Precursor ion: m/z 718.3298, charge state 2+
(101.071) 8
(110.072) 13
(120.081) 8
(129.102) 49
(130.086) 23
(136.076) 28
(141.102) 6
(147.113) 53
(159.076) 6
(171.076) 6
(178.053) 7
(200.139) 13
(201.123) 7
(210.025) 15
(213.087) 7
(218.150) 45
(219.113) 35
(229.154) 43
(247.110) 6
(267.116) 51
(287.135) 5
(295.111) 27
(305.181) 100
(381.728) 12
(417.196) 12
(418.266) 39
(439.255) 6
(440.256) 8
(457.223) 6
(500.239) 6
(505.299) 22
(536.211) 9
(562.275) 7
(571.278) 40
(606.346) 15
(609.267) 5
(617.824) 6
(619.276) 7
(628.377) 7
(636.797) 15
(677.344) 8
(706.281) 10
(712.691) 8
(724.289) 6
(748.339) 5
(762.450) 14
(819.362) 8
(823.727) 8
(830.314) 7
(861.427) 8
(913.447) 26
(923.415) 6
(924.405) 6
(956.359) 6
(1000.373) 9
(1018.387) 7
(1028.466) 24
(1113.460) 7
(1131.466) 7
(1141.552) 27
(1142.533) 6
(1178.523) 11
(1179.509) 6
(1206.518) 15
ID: YMLDC[Trioxidation]RTSLSAK (0.90)
Mods: trioxidation on C5; Elemental formula: C58H98N16O22S2; Precursor error: -2.3 ppm; Explained intensity: 66%; Bond coverage: 11 of 11; Source protein: Non-selective voltage-gated ion channel VDAC3 (VDAC3, Q9Y277); Protein's organism: Homo sapiens; Precursor neutral mass: 1434.645 Da; Residues whose order the peaks leave open: none
Matched peaks: 129.102 y_1-H2O, 130.086 y_1-NH3, 136.076 imm Y, 147.113 y_1, 159.076 int(SA), 200.139 y_2-H2O, 201.123 y_2-NH3, 218.150 y_2, 267.116 a_2, 295.111 b_2, 305.181 y_3, 381.728 y_7++, 418.266 y_4, 457.223 y_8++, 505.299 y_5, 536.211 int(LDC[Trioxidation]R), 562.275 y_10-H2O++, 571.278 y_10++, 606.346 y_6, 636.797 y_11++, 762.450 y_7, 830.314 b_6, 913.447 y_8, 1018.387 b_8, 1028.466 y_9, 1113.460 b_9-H2O, 1141.552 y_10

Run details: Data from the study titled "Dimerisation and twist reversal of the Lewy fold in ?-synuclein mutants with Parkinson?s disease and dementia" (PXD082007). Sample from Homo sapiens. Experimental condition: material: brain; extract: sarkosyl-insoluble fraction; method: label-free LC-MS/MS, Q Exactive Plus. The digestion used trypsin. Spectra were acquired by HCD fragmentation.